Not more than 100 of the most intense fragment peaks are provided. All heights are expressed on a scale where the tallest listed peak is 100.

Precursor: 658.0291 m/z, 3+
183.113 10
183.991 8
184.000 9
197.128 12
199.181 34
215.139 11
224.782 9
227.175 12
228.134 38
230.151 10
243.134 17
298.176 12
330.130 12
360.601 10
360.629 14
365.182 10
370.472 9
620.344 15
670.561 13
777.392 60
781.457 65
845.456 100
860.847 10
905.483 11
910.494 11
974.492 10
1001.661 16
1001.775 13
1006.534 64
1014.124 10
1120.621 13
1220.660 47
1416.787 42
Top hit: IIEEAPVTITKPETFQR (90%)
Modifications: none; Calculated monoisotopic mass: 1971.0677 Da; Matched intensity: 40%; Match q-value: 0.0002; Protein's organism: Saccharomyces cerevisiae; Observed mass: 1971.065 Da; Order not fixed by the main ion series: E3-A5, P6-V7, T8-I9, P12-R17
Assignments: 777.392 is y6; 905.483 is y7; 1006.534 is y8; 1220.660 is y10; 1416.787 is y12; 227.175 is b2; 199.181 is a2; 298.176 is internal-PVT; 330.130 is internal-EEA

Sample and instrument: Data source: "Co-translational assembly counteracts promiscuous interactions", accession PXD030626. Derived from Saccharomyces cerevisiae. Digestion was done with trypsin. The mass spectrometer was Orbitrap Fusion Lumos. Note that fragments of known charge are reported as if singly charged.